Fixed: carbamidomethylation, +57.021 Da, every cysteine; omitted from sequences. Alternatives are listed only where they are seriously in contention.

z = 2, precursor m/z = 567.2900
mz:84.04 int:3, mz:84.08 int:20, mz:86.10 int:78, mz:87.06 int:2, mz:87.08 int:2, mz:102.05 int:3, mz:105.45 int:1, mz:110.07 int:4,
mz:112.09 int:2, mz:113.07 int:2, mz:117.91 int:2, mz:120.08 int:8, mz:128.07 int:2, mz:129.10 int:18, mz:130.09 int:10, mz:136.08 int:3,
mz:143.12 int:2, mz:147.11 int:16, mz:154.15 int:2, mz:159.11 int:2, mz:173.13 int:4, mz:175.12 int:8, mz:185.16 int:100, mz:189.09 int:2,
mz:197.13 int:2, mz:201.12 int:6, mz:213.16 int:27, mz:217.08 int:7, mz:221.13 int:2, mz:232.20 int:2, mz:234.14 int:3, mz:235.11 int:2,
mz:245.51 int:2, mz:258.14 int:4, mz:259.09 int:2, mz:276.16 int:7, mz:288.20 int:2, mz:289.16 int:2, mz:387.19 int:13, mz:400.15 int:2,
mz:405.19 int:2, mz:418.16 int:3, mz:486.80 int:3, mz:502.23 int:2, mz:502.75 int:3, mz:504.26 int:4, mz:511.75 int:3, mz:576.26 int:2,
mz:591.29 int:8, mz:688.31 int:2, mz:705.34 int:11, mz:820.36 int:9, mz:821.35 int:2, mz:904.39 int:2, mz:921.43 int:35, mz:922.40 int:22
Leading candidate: LVTDNSVEEK
Reliability: 90%
Modified residues: none | Molecular formula: C47H80N12O20 | Monoisotopic mass: 1132.5612 Da | Precursor error: +3.8 ppm | Explained intensity: 80% | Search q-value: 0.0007 | Source protein: ISWI chromatin-remodeling complex ATPase ISW1 (ISW1, P38144) | Position in protein: 626-635 | Precursor neutral mass: 1132.565 Da | Order not shown by the fragments: L1-V2, S6-V7
Assigned peaks: 84.04 (Imm-E-H2O), 84.08 (Imm-K-NH3), 86.10 (Imm-L/I), 87.06 (Imm-N), 102.05 (Imm-E), 129.10 (y1-H2O), 130.09 (y1-NH3), 147.11 (y1), 173.13 (internal VT-CO), 185.16 (a2), 189.09 (internal TD-CO), 201.12 (internal VT), 213.16 (b2), 217.08 (internal TD), 258.14 (y2-H2O), 259.09 (internal EE), 276.16 (y2), 387.19 (y3-H2O), 405.19 (y3), 502.23 (y9-NH3++), 591.29 (y5), 688.31 (y6-NH3), 705.34 (y6), 820.36 (y7), 904.39 (y8-NH3), 921.43 (y8)

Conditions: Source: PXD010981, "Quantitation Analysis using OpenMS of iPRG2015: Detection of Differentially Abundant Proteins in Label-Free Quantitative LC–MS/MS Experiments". The sample comes from Saccharomyces cerevisiae. Yeast tryptic digest (200 ng) spiked with six protein digests; reduced, iodoacetamide-alkylated, trypsin digested; 110 min C18 nanoLC gradient on Easy-nLC 1000; Q Exactive DDA top-10 HCD, profile mode. Conditions of this sample: strain: S288c (ATCC 204508); material: tryptic digest of whole cells with spiked-in protein digests; spike-in mixture: sample 1. The proteins had been digested by trypsin. Instrument: Q Exactive (fragmentation by HCD).